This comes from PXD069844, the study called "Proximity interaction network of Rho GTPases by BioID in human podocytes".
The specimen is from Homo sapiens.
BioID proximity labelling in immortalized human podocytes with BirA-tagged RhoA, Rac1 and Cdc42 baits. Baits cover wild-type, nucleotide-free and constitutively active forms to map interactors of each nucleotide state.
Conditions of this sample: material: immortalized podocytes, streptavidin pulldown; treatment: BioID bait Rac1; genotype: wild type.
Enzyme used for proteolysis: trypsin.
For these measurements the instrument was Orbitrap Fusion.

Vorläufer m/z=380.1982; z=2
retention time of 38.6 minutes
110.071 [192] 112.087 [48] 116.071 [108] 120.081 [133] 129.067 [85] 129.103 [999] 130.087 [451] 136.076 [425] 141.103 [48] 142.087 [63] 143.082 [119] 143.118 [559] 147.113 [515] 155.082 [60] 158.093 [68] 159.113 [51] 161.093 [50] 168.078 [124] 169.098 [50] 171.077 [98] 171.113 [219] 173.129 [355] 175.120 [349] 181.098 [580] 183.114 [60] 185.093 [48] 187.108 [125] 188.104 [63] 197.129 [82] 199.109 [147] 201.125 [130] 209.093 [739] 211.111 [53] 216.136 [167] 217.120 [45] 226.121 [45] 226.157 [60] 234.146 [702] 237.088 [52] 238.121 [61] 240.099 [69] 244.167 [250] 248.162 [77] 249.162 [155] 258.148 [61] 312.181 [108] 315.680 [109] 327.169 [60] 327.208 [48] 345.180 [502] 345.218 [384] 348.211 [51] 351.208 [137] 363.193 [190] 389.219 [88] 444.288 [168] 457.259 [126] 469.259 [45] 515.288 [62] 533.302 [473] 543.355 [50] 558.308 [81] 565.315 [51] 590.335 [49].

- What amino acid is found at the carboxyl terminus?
  K (lysine).

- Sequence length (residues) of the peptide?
  The peptide has 7 residues.

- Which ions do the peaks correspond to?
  [(147.113, "y1"), (234.146, "y2"), (363.193, "y3"), (533.302, "y5"), (315.680, "y6²⁺"), (129.103, "y1-H2O"), (130.087, "y1-NH3"), (216.136, "y2-H2O"), (217.120, "y2-NH3"), (345.180, "y3-H2O"), (515.288, "y5-H2O"), (258.148, "y5-H2O²⁺"), (209.093, "b2-H2O"), (199.109, "a2")]

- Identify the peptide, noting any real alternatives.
  EPGLESK
Confidence: 0.98

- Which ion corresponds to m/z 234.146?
  For m/z 234.146, the assignment is y2: the last 2 residues (SK), charge 1+.

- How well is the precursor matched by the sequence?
  The m/z should be 380.1978 in theory, so the error is +1.1 ppm.

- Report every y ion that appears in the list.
  y1, y2, y3, y5 and y6.

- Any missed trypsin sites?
  Zero missed sites.